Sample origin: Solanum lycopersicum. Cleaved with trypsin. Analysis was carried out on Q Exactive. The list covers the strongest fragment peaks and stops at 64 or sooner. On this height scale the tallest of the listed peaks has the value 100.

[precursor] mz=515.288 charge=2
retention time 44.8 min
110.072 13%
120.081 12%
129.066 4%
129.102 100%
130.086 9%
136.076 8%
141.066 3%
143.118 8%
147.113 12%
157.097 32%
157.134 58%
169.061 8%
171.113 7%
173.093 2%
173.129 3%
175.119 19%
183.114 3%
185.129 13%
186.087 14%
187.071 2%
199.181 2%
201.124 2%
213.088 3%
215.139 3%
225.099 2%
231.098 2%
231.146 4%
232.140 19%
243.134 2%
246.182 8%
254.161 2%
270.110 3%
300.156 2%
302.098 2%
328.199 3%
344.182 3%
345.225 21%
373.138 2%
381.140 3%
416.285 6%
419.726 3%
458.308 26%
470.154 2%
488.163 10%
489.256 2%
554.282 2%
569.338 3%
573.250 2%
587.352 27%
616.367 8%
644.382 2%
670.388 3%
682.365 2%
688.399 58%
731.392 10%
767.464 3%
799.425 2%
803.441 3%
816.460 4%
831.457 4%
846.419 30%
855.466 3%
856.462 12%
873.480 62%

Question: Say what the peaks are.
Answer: y_1 175.12, y_2 232.14, y_3 345.23, y_4 458.31, y_5 587.35, y_6 688.40, y_7 816.46, y_8 873.48, b_2 157.10, b_9 855.47, y_3-NH3 328.20, y_5-H2O 569.34, y_6-H2O 670.39, y_7-NH3 799.43, a_2 129.10, int LG-CO 143.12, int LG 171.11, int GQ 186.09, int TE-H2O 213.09, int EI-CO 215.14, int TE 231.10, int EI 243.13, int TEI 344.18

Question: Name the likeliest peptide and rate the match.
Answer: GVGQTEILGR, 99%
Probable second peptide in the scan: AIDDAEGIVK [z=2] - y_1 147.11, b_2 185.13, y_2 246.18, b_3 300.16, y_4 416.29, y_6 616.37, y_7 731.39, y_8 846.42